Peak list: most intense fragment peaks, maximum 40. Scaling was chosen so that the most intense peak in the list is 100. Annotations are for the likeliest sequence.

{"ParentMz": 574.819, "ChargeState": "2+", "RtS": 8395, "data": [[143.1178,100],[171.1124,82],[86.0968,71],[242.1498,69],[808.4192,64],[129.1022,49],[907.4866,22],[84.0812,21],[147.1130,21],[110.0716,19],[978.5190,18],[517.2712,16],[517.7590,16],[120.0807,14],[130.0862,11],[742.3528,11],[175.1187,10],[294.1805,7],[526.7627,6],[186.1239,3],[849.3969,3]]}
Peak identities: y1 147.1130, y2 294.1805, y7 808.4192, y8 907.4866, y9 978.5190, b2 171.1124, b3 242.1498, y1-H2O 129.1022, y1-NH3 130.0862, a2 143.1178, imm K-NH3 84.0812, imm L/I 86.0968, imm F 120.0807
Match: GLAVSDQALFK
Match probability: 99%
Competing matches: none close
Modifications: none
Explained intensity: 87%
Measured neutral mass: 1147.623 Da
Stretches of unproven order: G1-L2, S5-L9

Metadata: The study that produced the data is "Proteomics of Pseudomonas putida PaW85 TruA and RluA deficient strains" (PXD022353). Derived from Pseudomonas putida KT2440. The sample: strain: PaW85 (KT2440 isogenic); material: whole cells; genotype: wild type; medium: M9 glucose + casamino acids; time: mid-log phase. Peptides were generated by digestion with trypsin. These spectra were measured on LTQ Orbitrap XL.